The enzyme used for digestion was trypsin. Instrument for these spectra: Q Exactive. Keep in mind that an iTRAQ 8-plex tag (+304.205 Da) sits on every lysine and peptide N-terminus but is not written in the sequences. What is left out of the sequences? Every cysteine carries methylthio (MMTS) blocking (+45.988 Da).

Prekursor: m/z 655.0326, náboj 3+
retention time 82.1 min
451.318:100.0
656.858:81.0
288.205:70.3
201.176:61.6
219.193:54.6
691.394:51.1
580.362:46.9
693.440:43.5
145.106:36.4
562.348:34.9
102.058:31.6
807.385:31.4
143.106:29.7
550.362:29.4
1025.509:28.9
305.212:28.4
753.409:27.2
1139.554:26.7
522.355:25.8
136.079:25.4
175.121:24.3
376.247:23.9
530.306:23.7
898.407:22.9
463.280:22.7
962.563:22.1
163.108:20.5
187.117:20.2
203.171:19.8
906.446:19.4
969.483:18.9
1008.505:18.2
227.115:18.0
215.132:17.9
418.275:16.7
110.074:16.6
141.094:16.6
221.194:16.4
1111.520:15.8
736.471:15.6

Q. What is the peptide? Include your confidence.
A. AYDVTDSTILEK
Probability correct: 99%
Also possible: none in contention

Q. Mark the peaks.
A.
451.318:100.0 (y(1))
656.858:81.0 (?)
288.205:70.3 (?)
201.176:61.6 (?)
219.193:54.6 (?)
691.394:51.1 (?)
580.362:46.9 (y(2))
693.440:43.5 (y(3))
145.106:36.4 (?)
562.348:34.9 (y(2)-H2O)
102.058:31.6 (?)
807.385:31.4 (?)
143.106:29.7 (?)
550.362:29.4 (?)
1025.509:28.9 (?)
305.212:28.4 (tag ion)
753.409:27.2 (b(4))
1139.554:26.7 (b(8)-H2O)
522.355:25.8 (?)
136.079:25.4 (?)
175.121:24.3 (?)
376.247:23.9 (b(1))
530.306:23.7 (?)
898.407:22.9 (?)
463.280:22.7 (?)
962.563:22.1 (?)
163.108:20.5 (?)
187.117:20.2 (?)
203.171:19.8 (?)
906.446:19.4 (?)
969.483:18.9 (b(6))
1008.505:18.2 (?)
227.115:18.0 (?)
215.132:17.9 (?)
418.275:16.7 (?)
110.074:16.6 (?)
141.094:16.6 (?)
221.194:16.4 (?)
1111.520:15.8 (?)
736.471:15.6 (?)

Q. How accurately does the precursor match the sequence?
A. m/z (calc) = 655.0330; error = -0.6 ppm.